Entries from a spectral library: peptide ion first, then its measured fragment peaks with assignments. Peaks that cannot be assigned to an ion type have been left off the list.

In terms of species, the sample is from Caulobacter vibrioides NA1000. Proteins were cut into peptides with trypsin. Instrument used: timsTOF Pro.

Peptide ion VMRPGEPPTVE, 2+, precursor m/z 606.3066
247.126	40	y2
381.176	67	internal PGEP
384.200	58	b7^2
387.212	221	b3
432.722	93	b8^2
445.224	88	y4
474.237	38	b9-H2O^2
474.727	47	b9-NH3^2
482.250	38	y9-H2O^2
524.279	153	y5-H2O
532.777	118	b10^2
541.293	34	b5
542.279	848	y5
597.303	43	precursor-H2O^2
642.338	97	a6
670.334	999	b6
767.385	68	b7
825.399	70	y8
937.494	84	a9
947.479	86	b9-H2O
963.490	37	y9-H2O
965.488	758	b9
1064.564	244	b10
Confidence: almost certain

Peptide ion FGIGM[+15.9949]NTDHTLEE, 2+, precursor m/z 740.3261
205.100	21	b2
537.222	31	b10-NH3^2
593.768	37	b11-NH3^2
602.277	71	b11^2
638.274	29	y11^2
658.290	62	b12-NH3^2
725.310	22	y6-H2O
989.423	117	b9
1105.450	33	y9
1162.468	43	y10
1332.573	49	y12
1332.588	361	b12
1479.634	999	precursor
Confidence: almost certain